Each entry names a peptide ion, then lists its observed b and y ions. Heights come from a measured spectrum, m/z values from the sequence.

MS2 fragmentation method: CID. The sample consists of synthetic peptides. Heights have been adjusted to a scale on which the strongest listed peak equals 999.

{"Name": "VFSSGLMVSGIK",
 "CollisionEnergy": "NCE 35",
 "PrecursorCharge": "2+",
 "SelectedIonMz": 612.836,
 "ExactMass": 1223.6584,
 "mass": [247.144,317.218,334.176,402.736,404.250,421.208,478.230,489.768,503.319,563.302,591.314,634.359,722.354,747.443,804.465,821.423,891.497,908.455,965.476,978.529,1078.560,1125.597],
 "int": [220,80,60,50,150,20,40,70,140,90,160,200,50,90,180,90,210,50,10,999,170,20],
 "label": ["b2","y3","b3","y8^2","y4","b4","b5","y10^2","y5","y11^2","b6","y6","b7","y7","y8","b8","y9","b9","b10","y10","b11","y11"]}

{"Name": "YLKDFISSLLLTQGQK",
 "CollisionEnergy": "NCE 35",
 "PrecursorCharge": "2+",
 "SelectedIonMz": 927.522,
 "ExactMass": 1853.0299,
 "mass": [277.155,332.193,405.250,460.251,494.295,520.277,534.292,537.811,561.299,590.834,594.353,647.376,667.345,674.383,697.900,725.401,761.929,780.429,787.467,789.448,790.440,845.991,854.469,867.461,900.551,954.493,987.583,1067.577,1074.615,1180.661,1187.699,1293.745,1334.768,1394.793,1449.795,1522.852,1577.890,1579.873,1707.932],
 "int": [10,80,20,110,20,170,20,30,440,10,20,10,190,420,20,30,60,539,440,759,130,90,80,220,929,70,320,250,999,330,380,360,260,130,360,90,50,30,40],
 "label": ["b2","y3","b3","y4","y9^2","b4","b9^2","y10^2","y5","b10^2","y11^2","b11^2","b5","y6","b12^2","y13^2","b13^2","b6","y7","y14^2","b14^2","y15^2","b15^2","b7","y8","b8","y9","b9","y10","b10","y11","b11","y12","b12","y13","b13","y14","b14","b15"]}

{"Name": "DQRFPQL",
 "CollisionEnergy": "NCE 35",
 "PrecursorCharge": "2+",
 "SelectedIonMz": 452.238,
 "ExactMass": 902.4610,
 "mass": [132.102,244.093,260.160,322.661,357.213,386.690,394.724,547.262,644.315,772.374],
 "int": [10,10,60,40,290,150,30,999,150,160],
 "label": ["y1","b2","y2","b5^2","y3","b6^2","y6^2","b4","b5","b6"]}

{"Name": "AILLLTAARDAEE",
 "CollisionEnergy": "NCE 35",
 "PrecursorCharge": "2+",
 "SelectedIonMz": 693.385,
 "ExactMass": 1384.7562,
 "mass": [277.103,298.213,348.140,411.297,462.305,463.167,488.241,519.819,524.381,555.338,601.325,619.268,619.859,625.428,657.867,696.465,761.342,767.503,862.390,923.604,975.474,1038.631,1088.558,1109.668,1201.642,1238.710],
 "int": [120,80,20,130,20,120,20,160,150,350,80,919,999,150,40,30,190,150,280,440,110,130,40,569,20,350],
 "label": ["y2","b3","y3","b4","b9^2","y4","y9^2","b10^2","b5","b11^2","y11^2","y5","b12^2","b6","y12^2","b7","y7","b8","y8","b9","y9","b10","y10","b11","y11","b12"]}

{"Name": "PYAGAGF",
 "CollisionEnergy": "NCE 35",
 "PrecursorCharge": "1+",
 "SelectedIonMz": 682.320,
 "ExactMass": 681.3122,
 "mass": [223.108,261.123,294.145,332.160,351.166,389.182,422.203,460.219,517.241,585.267],
 "int": [70,220,50,390,50,370,579,999,739,170],
 "label": ["y2","b2","y3","b3","y4","b4","y5","b5","b6","y6"]}

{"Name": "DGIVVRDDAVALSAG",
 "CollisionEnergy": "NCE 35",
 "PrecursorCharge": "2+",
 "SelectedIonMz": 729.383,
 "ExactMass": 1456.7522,
 "mass": [234.108,347.193,418.230,484.277,517.298,520.772,556.291,612.833,640.378,656.349,691.867,870.432,941.469,974.490,1040.537,1073.559,1111.574,1172.627,1224.658],
 "int": [80,80,200,40,40,60,539,999,20,859,240,40,100,40,699,40,400,20,440],
 "label": ["y3","y4","y5","b5","y6","b10^2","b11^2","b12^2","b6","b13^2","b14^2","b8","b9","y10","b10","y11","b11","y12","b12"]}

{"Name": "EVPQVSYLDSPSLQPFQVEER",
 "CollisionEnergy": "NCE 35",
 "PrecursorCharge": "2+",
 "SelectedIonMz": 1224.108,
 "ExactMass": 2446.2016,
 "mass": [433.204,532.273,553.298,660.331,803.393,904.452,916.477,1031.504,1032.511,1110.053,1118.536,1145.595,1232.627,1329.680,1415.705,1416.712,1531.739,1543.764,1644.823,1787.885,1807.886,1894.918,1915.944,1993.987],
 "int": [30,30,20,20,140,689,50,70,240,999,120,30,10,350,70,290,150,160,100,10,40,70,20,10],
 "label": ["y3","y4","b5","y5","b7","y7","b8","b9","y8","y19^2","b10","y9","y10","y11","b13","y12","y13","b14","y14","b16","y15","y16","b17","y17"]}

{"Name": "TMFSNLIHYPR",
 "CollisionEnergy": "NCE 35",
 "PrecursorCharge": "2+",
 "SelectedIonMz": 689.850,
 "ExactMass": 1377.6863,
 "mass": [233.095,272.172,380.164,435.235,456.756,467.196,500.272,554.268,572.294,573.806,581.239,602.795,639.327,685.378,694.323,798.462,807.407,912.505,944.466,999.537,1107.529,1146.605,1204.582],
 "int": [110,350,60,879,40,20,200,20,999,979,50,10,180,350,20,210,100,180,599,330,420,270,20],
 "label": ["b2","y2","b3","y3","y7^2","b4","y8^2","b9^2","y4","y9^2","b5","b10^2","y10^2","y5","b6","y6","b7","y7","b8","y8","b9","y9","b10"]}

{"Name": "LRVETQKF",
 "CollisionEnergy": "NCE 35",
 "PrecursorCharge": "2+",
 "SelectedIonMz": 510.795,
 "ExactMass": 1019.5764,
 "mass": [166.086,270.192,294.181,300.179,364.208,369.261,376.203,422.240,428.256,454.253,498.303,523.287,599.351,652.330,727.410,751.398,855.505],
 "int": [200,60,190,20,80,30,20,20,290,679,330,50,190,10,999,40,190],
 "label": ["y1","b2","y2","b5^2","b6^2","b3","y6^2","y3","b7^2","y7^2","b4","y4","b5","y5","b6","y6","b7"]}

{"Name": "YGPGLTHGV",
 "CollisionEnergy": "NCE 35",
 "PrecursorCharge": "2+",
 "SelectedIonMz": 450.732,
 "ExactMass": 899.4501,
 "mass": [175.108,221.092,312.167,318.145,340.690,369.201,375.166,392.193,413.214,488.250,526.298,583.320,680.373,726.357,737.394],
 "int": [10,70,20,20,999,70,20,20,150,100,40,80,190,20,80],
 "label": ["y2","b2","y3","b3","y7^2","y8^2","b4","b8^2","y4","b5","y5","y6","y7","b7","y8"]}